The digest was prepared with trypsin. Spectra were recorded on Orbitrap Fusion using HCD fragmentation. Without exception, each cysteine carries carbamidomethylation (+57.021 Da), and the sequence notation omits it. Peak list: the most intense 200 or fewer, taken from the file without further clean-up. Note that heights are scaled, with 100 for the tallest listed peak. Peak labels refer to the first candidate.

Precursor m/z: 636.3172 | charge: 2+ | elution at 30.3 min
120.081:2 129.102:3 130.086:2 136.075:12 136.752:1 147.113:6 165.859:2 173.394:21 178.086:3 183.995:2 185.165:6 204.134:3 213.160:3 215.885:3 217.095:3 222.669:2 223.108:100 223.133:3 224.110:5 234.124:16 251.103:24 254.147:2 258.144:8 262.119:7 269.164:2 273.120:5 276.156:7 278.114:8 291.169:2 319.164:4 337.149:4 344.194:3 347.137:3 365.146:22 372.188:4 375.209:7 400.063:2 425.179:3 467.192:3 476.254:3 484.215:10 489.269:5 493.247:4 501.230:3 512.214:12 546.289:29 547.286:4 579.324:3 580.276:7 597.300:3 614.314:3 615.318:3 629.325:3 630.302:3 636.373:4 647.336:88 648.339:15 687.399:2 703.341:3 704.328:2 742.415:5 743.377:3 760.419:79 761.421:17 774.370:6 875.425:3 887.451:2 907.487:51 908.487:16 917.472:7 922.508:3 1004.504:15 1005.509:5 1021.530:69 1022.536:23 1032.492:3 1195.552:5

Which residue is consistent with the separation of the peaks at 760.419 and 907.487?
The step is 147.068; phenylalanine (F) has residue mass 147.068 and matches it.

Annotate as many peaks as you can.
- 147.11: y1 +K
- 276.16: y2 +E
- 489.27: y4 +NV
- 546.29: y5 +G
- 647.34: y6 +T
- 760.42: y7 +L
- 907.49: y8 +F
- 1021.53: y9 +N
- 251.10: b2 +SY
- 365.15: b3 +N
- 512.21: b4 +F
- 129.10: y1-18
- 130.09: y1-17
- 258.14: y2-18
- 629.33: y6-18
- 742.42: y7-18
- 1004.50: y9-17
- 347.14: b3-18
- 223.11: a2
- 337.15: a3
- 234.12: NF-28 internal
- 262.12: NF internal
- 273.12: TGN internal
- 278.11: YN internal
- 372.19: TGNV internal
- 425.18: YNF internal
- 476.25: NFLT internal
- 120.08: imm F
- 136.08: imm Y
- 224.11: a2 13C
- 648.34: y6 13C
- 761.42: y7 13C
- 908.49: y8 13C
- 1005.51: y9-17 13C
- 1022.54: y9 13C

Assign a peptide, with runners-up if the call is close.
SYNFLTGNVEK (confidence 0.99)

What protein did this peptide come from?
NADH-quinone oxidoreductase subunit B (nqo6, A0A0D8FYQ3), residues 7 to 17.

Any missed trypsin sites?
No site was missed.

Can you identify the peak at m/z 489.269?
m/z 489.269 is y4: the last 4 residues (NVEK), charge 1+.

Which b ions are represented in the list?
b2, b3 and b4.